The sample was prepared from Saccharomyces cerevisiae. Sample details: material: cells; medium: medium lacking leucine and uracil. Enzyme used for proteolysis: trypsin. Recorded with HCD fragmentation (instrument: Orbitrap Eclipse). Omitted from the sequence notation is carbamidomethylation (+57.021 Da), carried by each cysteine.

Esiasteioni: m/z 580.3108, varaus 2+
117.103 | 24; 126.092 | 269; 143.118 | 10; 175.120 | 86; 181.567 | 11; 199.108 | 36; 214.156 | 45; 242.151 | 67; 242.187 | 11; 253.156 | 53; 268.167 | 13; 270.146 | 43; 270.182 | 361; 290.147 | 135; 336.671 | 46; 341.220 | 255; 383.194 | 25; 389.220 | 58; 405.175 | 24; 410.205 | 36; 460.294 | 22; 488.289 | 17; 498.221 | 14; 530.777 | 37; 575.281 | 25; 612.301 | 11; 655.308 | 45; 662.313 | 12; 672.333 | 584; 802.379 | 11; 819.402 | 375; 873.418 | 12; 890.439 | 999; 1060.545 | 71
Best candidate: VK[Acetyl]AFPK[Acetyl]DDR
Confidence in the match: high, 90%
Next best: none found
Chemical formula: C52H82N14O16
Intensity explained: 96%
Backbone bonds with an ion: 8 of 8
Source protein: Large ribosomal subunit protein uL3 (RPL3, P14126)
Residues: 29-37
Protein's organism: Saccharomyces cerevisiae
Residues whose order the peaks leave open: none
Labelled peaks: 175.120 is y(1), 290.147 is y(2), 405.175 is y(3), 575.281 is y(4), 672.333 is y(5), 336.671 is y(5)++, 819.402 is y(6), 410.205 is y(6)++, 890.439 is y(7), 1060.545 is y(8), 530.777 is y(8)++, 270.182 is b(2), 341.220 is b(3), 488.289 is b(4), 655.308 is y(5)-NH3, 802.379 is y(6)-NH3, 873.418 is y(7)-NH3, 253.156 is b(2)-NH3, 242.187 is a(2), 460.294 is a(4), 214.156 is internal K[Acetyl]A-CO, 242.151 is internal K[Acetyl]A, 268.167 is internal PK[Acetyl], 383.194 is internal PK[Acetyl]D, 389.220 is internal K[Acetyl]AF, 498.221 is internal PK[Acetyl]DD, 126.092 is imm(K(ac)-NH3), 143.118 is imm(K(ac))